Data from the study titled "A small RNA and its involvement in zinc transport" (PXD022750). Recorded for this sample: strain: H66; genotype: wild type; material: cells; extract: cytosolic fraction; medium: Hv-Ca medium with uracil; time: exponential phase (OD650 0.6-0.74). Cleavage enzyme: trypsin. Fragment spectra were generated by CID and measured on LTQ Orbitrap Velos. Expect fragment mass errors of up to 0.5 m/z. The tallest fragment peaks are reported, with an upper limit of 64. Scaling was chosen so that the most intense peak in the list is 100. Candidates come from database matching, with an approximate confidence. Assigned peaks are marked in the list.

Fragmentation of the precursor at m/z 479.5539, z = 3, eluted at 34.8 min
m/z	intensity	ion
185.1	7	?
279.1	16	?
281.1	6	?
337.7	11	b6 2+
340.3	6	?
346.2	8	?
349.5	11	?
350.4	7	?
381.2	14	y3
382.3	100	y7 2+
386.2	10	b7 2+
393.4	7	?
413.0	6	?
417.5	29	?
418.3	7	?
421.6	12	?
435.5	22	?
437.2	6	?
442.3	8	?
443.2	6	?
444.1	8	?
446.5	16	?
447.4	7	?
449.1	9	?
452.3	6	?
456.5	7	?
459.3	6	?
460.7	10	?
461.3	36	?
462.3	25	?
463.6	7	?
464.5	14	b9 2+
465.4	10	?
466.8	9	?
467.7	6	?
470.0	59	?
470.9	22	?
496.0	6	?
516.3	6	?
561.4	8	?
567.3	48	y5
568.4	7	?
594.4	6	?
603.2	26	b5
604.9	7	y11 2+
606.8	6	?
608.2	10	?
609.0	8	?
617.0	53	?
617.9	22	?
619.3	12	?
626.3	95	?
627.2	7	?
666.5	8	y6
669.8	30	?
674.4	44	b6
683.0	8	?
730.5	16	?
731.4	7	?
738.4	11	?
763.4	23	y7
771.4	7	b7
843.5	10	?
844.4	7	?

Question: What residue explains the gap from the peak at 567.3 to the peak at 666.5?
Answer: Observed difference: 99.2. Matching residue: valine (V). Residue mass: 99.1.

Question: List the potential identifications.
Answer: IDDMQAPVGEPQH
Reliability: secure, 99%

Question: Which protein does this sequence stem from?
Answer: HTH domain-containing protein (FQA18_02045, A0A6C0UTW8), residues 165 to 177 (shared; other genes: 1).